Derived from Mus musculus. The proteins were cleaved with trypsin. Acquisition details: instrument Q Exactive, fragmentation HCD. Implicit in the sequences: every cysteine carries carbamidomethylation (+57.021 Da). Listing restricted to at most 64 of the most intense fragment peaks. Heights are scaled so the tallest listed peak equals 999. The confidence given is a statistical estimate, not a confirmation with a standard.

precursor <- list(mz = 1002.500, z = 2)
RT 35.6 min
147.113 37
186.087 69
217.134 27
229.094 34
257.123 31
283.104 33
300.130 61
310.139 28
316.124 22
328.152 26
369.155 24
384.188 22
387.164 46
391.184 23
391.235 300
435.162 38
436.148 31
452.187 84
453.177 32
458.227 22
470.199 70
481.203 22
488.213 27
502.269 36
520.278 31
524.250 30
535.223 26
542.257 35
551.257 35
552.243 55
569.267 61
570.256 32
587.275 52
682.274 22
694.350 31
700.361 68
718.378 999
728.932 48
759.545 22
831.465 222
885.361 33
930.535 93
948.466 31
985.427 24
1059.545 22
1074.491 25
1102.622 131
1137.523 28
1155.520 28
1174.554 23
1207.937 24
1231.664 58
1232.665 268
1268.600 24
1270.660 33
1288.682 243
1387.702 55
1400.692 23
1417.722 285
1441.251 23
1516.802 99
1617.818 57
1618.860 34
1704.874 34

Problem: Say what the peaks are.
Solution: {"718.378": "y6", "391.235": "y3", "1417.722": "y13", "1288.682": "y12", "831.465": "y7", "1102.622": "y10", "1516.802": "y14", "930.535": "y8", "470.199": "b5-H2O", "186.087": "b2", "700.361": "y6-H2O", "569.267": "b6-H2O", "300.130": "b3", "1231.664": "y11", "1617.818": "y15", "587.275": "b6", "387.164": "b4", "147.113": "y1", "502.269": "y4-H2O", "229.094": "internal NN", "1704.874": "y16", "885.361": "b9-NH3", "1270.660": "y12-H2O", "283.104": "b3-NH3", "570.256": "b6-NH3", "520.278": "y4", "310.139": "internal PTE-H2O", "1155.520": "b12-H2O", "488.213": "b5", "328.152": "internal PTE", "1074.491": "b11", "985.427": "b10-H2O", "1268.600": "b13-H2O", "369.155": "b4-H2O", "1400.692": "y13-NH3", "316.124": "internal NNS"}

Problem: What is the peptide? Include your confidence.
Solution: ANNSTVEGETAVIPTEPFK, 99%